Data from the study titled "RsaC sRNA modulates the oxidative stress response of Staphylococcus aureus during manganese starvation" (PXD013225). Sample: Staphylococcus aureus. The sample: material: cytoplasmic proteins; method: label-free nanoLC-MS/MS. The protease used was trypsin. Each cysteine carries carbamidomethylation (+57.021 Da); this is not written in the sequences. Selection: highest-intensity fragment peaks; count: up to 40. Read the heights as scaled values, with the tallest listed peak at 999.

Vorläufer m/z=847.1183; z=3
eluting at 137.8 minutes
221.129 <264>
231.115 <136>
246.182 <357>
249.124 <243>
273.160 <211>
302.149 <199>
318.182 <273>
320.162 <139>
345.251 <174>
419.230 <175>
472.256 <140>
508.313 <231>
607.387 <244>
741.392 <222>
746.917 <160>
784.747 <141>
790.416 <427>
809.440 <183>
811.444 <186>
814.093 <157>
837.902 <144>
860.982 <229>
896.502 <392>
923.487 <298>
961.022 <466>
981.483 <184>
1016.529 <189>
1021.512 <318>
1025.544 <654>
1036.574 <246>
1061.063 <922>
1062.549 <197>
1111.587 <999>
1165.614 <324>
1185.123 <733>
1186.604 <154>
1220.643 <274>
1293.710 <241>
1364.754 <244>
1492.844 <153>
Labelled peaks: y2 +VK 246.182, y3 +V 345.251, y4 +Y 508.313, y5 +V 607.387, y7 +SD 809.440, y8 +N 923.487, y9 +L 1036.574, y10 +E 1165.614, y11 +K 1293.710, y12 +A 1364.754, y13 +K 1492.844, y13^2+ 746.917, y14^2+ +E 811.444, y15^2+ +V 860.982, y16^2+ +A 896.502, y17^2+ +E 961.022, y18^2+ +E 1025.544, y19^2+ +A 1061.063, y20^2+ +T 1111.587, y20^3+ 741.392, y21^2+ +F 1185.123, y21^3+ 790.416, y22^2+ +A 1220.643, y22^3+ 814.093, b3 +VAF 318.182, b4 +T 419.230, b19^2+ 1016.529, b5-18 472.256, internal FT-28 221.129, internal FT-18 231.115, internal FT 249.124, internal AFT-18 302.149, internal AFT 320.162
Top hit: VAFTAEEAVEKAKELNSDVYVVK (prob. 0.99)
Elemental formula: C114H183N27O38
Calculated monoisotopic mass: 2538.3217 Da
Error: +4.5 ppm
Matched intensity: 88%
Protein match: Succinate--CoA ligase [ADP-forming] subunit beta (sucC, P66871)
Precursor neutral mass: 2538.333 Da
Order taken from the database: S17-D18, V22-K23